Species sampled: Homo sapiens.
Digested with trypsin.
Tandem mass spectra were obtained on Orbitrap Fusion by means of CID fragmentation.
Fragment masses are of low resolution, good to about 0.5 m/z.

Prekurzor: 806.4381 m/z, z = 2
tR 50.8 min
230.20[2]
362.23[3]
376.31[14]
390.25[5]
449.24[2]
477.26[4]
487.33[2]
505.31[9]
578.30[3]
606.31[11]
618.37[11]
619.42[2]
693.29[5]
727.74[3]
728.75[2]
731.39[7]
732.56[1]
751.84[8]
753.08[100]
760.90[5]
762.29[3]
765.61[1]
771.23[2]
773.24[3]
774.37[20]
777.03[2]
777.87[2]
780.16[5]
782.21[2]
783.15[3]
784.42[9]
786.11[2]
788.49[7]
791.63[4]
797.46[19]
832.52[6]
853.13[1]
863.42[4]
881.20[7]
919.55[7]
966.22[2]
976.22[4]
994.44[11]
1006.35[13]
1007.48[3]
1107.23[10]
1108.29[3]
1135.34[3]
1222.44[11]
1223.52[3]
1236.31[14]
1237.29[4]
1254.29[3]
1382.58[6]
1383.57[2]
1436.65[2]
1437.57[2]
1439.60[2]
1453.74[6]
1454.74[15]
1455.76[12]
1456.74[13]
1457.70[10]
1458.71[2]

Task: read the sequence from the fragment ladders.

For precursor m/z 806.4381 and charge 2+: neutral mass 1610.862 Da.

The y series goes from the C-terminus, and its starting value is water plus a proton (19.018):
y1 376.31: +357.29 = K(+229.16)
y2 505.31: +129.00 = E
y3 618.37: +113.06 = L/I
y4 731.39: +113.02 = L/I
y5 832.52: +101.13 = T
y6 919.55: +87.03 = S
y7 1006.35: +86.80 = S
y9 1222.44: +216.09 = tentatively D + T, or E + S, order unknown
End of the y ladder to MH+: 389.43 = C(+57.02) with the terminal +229.16

From the N-terminus, the b series, with one proton (1.007) as its origin:
b1 390.25: +389.24 = C(+57.02) with the terminal +229.16
b2 477.26: +87.01 = S
b3 606.31: +129.05 = E
b4 693.29: +86.98 = S
b5 780.16: +86.87 = S
b6 881.20: +101.04 = T
b7 994.44: +113.24 = L/I
b8 1107.23: +112.79 = L/I
b9 1236.31: +129.08 = E
What is left from the last b ion to MH+ less water: 357.55 = K(+229.16)

Matched to [+229.1629]-C[+57.0215]SESSTLLEK[+229.1629], 1610.859 Da calc. The masses do not tell L from I, so that choice is not read from the ladders.

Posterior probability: 0.99
Ion assignments:
376.31  y1
505.31  y2
618.37  y3
731.39  y4
832.52  y5
919.55  y6
1006.35  y7
1222.44  y9
390.25  b1
477.26  b2
606.31  b3
693.29  b4
780.16  b5
881.20  b6
994.44  b7
1107.23  b8
1236.31  b9
762.29  b5-H2O
863.42  b6-H2O
362.23  a1
449.24  a2
578.30  a3
797.46  precursor-H2O^2
619.42  y3 isotope
732.56  y4 isotope
1007.48  y7 isotope
1108.29  b8 isotope
1223.52  y9 isotope
1237.29  b9 isotope